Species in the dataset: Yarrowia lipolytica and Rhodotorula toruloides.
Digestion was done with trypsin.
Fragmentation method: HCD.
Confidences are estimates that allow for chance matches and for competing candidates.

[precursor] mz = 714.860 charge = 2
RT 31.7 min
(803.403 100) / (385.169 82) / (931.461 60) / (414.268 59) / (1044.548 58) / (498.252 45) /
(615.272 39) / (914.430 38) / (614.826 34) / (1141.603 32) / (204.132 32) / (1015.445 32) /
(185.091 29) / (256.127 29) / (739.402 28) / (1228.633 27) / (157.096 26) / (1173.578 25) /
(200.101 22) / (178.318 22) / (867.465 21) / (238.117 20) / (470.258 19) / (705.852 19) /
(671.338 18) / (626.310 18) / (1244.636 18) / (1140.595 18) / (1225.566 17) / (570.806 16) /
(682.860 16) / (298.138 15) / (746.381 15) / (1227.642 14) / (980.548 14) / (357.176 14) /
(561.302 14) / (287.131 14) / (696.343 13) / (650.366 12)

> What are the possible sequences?
SPAELQGGQM(+15.99)PIGK
Reliability: near certain

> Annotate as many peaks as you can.
157.10 -> a2; 185.09 -> b2; 204.13 -> y2; 238.12 -> b3-H2O; 256.13 -> b3; 298.14 -> internal PAE; 357.18 -> a4; 385.17 -> b4; 414.27 -> y4; 470.26 -> a5; 498.25 -> b5; 561.30 -> y5; 626.31 -> b6; 671.34 -> y13^2; 682.86 -> parent-CH4SO^2; 705.85 -> parent-H2O^2; 739.40 -> y8-CH4SO; 746.38 -> y7; 803.40 -> y8; 867.47 -> y9-CH4SO; 914.43 -> y9-NH3; 931.46 -> y9; 980.55 -> y10-CH4SO; 1015.45 -> b10; 1044.55 -> y10; 1173.58 -> y11